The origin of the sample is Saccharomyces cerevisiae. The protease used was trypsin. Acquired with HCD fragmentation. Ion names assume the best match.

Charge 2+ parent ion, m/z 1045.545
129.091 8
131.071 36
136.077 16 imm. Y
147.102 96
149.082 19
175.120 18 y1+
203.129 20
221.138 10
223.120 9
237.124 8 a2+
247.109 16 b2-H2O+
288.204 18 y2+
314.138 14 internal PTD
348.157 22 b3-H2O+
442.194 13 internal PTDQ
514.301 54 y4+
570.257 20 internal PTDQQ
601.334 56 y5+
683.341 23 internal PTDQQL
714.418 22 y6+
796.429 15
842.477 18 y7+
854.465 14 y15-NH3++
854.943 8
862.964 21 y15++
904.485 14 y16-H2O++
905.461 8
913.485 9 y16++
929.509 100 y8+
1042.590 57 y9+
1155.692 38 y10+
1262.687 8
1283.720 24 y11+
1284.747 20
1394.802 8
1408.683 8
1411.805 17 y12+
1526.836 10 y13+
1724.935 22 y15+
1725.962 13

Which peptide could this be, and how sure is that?
YTTPTDQQLISQLSPELR
Confidence: 0.99

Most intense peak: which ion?
m/z 929.509 is y8+: the last 8 residues (SQLSPELR), charge 1+.

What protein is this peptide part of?
Assembly factor CBP4 (CBP4, P37267), residues 29 to 46.

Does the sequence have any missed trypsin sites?
No, none.

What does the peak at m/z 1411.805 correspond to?
Identity of m/z 1411.805: y12+ - the last 12 residues (QQLISQLSPELR), charge 1+.